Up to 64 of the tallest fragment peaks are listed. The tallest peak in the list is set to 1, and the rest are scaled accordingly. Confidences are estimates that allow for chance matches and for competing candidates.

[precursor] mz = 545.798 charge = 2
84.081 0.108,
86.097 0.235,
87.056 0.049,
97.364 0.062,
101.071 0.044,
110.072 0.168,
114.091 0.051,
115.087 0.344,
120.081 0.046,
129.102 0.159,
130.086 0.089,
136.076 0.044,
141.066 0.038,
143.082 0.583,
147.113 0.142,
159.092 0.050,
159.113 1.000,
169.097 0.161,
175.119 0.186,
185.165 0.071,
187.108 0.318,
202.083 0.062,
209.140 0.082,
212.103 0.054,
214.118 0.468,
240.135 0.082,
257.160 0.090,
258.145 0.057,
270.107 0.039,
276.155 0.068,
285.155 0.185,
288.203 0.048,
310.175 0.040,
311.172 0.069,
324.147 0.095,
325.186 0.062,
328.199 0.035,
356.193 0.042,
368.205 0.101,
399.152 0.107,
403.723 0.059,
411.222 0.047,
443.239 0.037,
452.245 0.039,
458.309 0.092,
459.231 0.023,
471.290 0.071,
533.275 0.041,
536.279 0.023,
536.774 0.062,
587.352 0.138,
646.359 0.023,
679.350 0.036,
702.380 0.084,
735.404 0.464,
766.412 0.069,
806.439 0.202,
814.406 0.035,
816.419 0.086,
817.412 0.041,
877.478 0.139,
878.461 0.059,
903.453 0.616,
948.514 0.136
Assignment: unidentified

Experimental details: Species sampled: Paracoccus denitrificans SD1. Sample conditions: material: cells. The proteins had been digested by trypsin. Tandem mass spectra were obtained on Orbitrap Exploris 480 by means of HCD fragmentation.